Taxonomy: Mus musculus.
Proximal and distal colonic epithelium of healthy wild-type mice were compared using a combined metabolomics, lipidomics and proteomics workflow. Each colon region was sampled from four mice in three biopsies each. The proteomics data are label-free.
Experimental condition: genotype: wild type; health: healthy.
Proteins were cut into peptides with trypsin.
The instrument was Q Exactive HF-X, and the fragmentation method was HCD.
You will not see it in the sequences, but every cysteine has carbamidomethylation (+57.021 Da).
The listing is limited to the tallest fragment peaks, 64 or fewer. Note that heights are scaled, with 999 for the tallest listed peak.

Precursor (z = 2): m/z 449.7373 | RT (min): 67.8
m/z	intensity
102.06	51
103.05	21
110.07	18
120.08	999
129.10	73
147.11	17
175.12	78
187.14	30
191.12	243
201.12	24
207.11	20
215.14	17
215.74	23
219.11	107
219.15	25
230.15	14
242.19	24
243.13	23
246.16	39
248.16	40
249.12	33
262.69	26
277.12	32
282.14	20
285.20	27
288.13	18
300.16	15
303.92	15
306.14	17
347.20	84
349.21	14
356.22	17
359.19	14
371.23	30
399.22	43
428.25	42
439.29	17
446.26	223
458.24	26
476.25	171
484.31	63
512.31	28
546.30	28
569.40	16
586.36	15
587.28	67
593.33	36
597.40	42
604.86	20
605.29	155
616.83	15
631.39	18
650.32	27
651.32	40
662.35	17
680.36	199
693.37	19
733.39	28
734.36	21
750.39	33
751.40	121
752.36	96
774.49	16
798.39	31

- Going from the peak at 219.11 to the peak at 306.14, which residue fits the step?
  Difference 87.03, in line with serine (S) (residue mass 87.03).

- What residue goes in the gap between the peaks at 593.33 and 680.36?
  Subtraction gives 87.03, which matches the residue mass of serine (S) (87.03).

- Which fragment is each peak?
  147.11: y1 +K; 593.33: y5; 680.36: y6 +S; 751.40: y7 +A; 219.11: b2 +FA; 306.14: b3 +S; 752.36: b7; 129.10: y1-H2O; 201.12: y2-NH3; 662.35: y6-H2O; 733.39: y7-H2O; 288.13: b3-H2O; 734.36: b7-H2O; 191.12: a2; 120.08: immonium F

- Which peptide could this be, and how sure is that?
  FASLFDAK, probability 90%
Likely interfering peptide: LKELIFEETAR [z=3] - 175.12: y1; 242.19: b2; 246.16: y2; 347.20: y3; 371.23: b3; 476.25: y4; 484.31: b4; 597.40: b5; 605.29: y5